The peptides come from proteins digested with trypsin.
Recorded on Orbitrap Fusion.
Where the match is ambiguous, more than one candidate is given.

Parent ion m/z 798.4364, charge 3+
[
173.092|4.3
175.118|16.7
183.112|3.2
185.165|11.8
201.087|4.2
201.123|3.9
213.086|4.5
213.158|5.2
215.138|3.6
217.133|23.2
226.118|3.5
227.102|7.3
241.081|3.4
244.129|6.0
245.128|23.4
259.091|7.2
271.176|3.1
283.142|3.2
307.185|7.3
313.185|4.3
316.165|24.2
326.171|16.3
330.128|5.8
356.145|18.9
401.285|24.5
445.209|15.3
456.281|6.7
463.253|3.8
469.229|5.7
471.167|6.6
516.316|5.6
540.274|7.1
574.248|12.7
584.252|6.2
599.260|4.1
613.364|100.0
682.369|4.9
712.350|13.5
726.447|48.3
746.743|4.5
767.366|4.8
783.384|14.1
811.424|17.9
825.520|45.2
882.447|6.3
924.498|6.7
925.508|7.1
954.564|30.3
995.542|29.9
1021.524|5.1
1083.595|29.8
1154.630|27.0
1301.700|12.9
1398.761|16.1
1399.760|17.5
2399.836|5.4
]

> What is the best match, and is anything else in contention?
1. LVKDPEEIAPFAEEVLPDLIR, probability 99%

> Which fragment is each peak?
173.09 = int AE-CO; 175.12 = y1; 185.17 = a2; 201.09 = int AE; 213.09 = int DP; 213.16 = b2; 217.13 = int PF-CO; 227.10 = int PE; 241.08 = int EE-H2O; 244.13 = int KD; 245.13 = int PF; 259.09 = int EE; 271.18 = y2-NH3; 307.19 = y5(2+); 316.17 = int APF; 326.17 = int LPD; 330.13 = int AEE; 356.15 = int PEE; 401.29 = y3; 445.21 = int PFAE; 456.28 = b4; 469.23 = int PEEI; 471.17 = int DPEE; 516.32 = y4; 574.25 = int PFAEE; 613.36 = y5; 682.37 = b6; 726.45 = y6; 811.42 = b7; 825.52 = y7; 882.45 = b16-NH3(2+); 924.50 = b8; 925.51 = b8 M+1; 954.56 = y8; 995.54 = b9; 1083.60 = y9; 1154.63 = y10; 1301.70 = y11; 1398.76 = y12; 1399.76 = y12 M+1

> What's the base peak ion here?
That's y5 at m/z 613.364, in other words the last 5 residues (PDLIR), charge 1+.

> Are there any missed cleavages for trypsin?
The count is 1, after K3.

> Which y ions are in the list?
y1, y3, y4, y5, y6, y7, y8, y9, y10, y11 and y12.